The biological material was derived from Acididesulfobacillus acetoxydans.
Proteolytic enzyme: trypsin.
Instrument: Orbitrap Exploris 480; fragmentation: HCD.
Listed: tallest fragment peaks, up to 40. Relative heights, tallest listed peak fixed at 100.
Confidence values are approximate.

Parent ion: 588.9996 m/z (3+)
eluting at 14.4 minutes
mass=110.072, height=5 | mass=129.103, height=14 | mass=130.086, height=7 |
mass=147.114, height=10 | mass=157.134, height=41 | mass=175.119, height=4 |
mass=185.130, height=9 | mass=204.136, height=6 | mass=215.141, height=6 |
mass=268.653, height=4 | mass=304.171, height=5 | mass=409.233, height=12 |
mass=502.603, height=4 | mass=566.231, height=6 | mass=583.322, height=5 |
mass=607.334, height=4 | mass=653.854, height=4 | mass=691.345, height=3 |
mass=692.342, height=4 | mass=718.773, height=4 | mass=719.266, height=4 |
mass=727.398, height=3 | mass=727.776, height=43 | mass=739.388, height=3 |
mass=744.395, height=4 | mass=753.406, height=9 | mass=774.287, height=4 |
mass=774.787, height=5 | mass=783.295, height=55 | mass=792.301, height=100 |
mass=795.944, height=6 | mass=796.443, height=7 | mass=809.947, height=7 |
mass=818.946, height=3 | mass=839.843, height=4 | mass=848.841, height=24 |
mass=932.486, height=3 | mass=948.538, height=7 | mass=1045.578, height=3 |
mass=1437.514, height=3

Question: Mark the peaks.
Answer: immonium H 110.072; y1-H2O 129.103; y1-NH3 130.086; y1 147.114; b4(2+) 268.653; b5(2+) 304.171; y7(2+) 409.233; parent-NH3(3+) 583.322; b5 607.334; y13-H2O(2+) 739.388; b13-H2O(2+) 744.395; b13(2+) 753.406; y14-H2O(2+) 795.944; y14-NH3(2+) 796.443; b14(2+) 809.947; y8 932.486; b8 948.538; y9 1045.578

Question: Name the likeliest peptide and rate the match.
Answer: RLEHALLDGREQSLK (prob. 99%)

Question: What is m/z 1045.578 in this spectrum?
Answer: Ion y9 is the peak at m/z 1045.578: the last 9 residues (LDGREQSLK), charge 1+.

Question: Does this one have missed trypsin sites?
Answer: The peptide has 2, after R1 and R10.

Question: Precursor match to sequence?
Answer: m/z calculated: 588.9954. Resulting error: +7.2 ppm.

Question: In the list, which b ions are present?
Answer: b4, b5, b8, b13 and b14.